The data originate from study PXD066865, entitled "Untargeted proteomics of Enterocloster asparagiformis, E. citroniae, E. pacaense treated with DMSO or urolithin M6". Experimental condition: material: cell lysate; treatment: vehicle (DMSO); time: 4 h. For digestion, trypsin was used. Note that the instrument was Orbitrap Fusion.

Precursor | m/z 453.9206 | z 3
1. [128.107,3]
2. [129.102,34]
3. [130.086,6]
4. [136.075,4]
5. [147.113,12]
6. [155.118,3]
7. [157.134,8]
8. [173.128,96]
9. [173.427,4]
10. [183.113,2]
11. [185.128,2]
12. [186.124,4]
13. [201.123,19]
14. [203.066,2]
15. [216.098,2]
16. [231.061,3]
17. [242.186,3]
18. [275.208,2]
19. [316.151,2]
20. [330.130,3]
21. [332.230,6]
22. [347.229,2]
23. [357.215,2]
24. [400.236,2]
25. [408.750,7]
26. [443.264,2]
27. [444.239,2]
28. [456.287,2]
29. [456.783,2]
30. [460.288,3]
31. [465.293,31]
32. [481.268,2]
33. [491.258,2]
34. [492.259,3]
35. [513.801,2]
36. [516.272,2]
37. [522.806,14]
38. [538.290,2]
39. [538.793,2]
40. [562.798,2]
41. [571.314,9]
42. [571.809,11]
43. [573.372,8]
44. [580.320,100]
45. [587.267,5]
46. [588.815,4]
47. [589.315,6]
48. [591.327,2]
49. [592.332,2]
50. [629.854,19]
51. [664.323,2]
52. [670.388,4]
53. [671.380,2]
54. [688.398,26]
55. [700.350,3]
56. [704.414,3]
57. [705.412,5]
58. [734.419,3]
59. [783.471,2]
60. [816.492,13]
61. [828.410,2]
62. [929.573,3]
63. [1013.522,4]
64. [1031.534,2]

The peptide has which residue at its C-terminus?
It is lysine (K).

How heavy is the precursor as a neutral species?
Result 1358.740 Da; calc: (m/z − 1.00728) × 3.

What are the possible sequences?
TVDDLKDLQGKK (0.99)

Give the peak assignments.
y1-H2O: 129.10
y1-NH3: 130.09
y1: 147.11
a2: 173.13
b2-H2O: 183.11
int. GK: 186.12
b2: 201.12
int. DD-CO: 203.07
int. DD: 231.06
int. LK: 242.19
y2: 275.21
b3: 316.15
int. VDD: 330.13
y3: 332.23
int. DLK: 357.22
y7-NH3++: 400.24
y7++: 408.75
y4-NH3: 443.26
y8-H2O++: 456.29
y8-NH3++: 456.78
y4: 460.29
y8++: 465.29
y9-H2O++: 513.80
y9++: 522.81
y10-H2O++: 571.31
y10-NH3++: 571.81
y5: 573.37
y10++: 580.32
y11++: 629.85
y6-H2O: 670.39
y6: 688.40
y7: 816.49
y8: 929.57